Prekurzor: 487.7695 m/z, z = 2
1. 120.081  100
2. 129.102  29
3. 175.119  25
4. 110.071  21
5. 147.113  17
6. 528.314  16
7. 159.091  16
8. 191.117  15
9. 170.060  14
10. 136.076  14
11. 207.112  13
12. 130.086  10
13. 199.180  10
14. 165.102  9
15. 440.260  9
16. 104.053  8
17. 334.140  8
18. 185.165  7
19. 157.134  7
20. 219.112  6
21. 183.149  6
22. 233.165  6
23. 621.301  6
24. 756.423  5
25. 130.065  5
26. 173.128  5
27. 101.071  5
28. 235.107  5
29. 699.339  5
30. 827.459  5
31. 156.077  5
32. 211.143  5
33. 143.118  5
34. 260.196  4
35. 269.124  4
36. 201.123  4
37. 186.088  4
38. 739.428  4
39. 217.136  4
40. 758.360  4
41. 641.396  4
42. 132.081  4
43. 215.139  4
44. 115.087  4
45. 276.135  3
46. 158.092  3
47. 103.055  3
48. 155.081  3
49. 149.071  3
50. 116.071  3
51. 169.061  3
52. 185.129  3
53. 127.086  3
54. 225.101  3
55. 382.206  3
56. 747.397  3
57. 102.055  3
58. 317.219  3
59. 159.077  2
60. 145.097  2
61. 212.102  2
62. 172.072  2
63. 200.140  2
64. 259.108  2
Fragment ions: 120.081 -> imm(F); 129.102 -> y1-H2O; 130.086 -> y1-NH3; 147.113 -> y1; 191.117 -> a2; 219.112 -> b2; 260.196 -> y2; 269.124 -> internal PNG; 317.219 -> y3; 334.140 -> b3; 382.206 -> internal IPNG; 528.314 -> y5; 641.396 -> y6; 756.423 -> y7; 827.459 -> y8
Call: FADIPNGLK (99%)
PTMs: none
Mass error: +1.2 ppm
Intensity explained: 45%
Bond coverage: 7 of 8
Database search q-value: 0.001
Protein match: Uncharacterized protein (PCOR1329_LOCUS16203, A0ABN9QZ43)
Protein positions: 1398-1406
Residues whose order the peaks leave open: P5-N6

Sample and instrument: Sample: Prorocentrum donghaiense. Recorded for this sample: material: cells (field phytoplankton); setting: coastal sea, dinoflagellate bloom area; extract: tryptic peptides, high-pH reversed-phase fraction. The peptides come from proteins digested with trypsin. Instrument used: Q Exactive HF. Fragmentation used: HCD.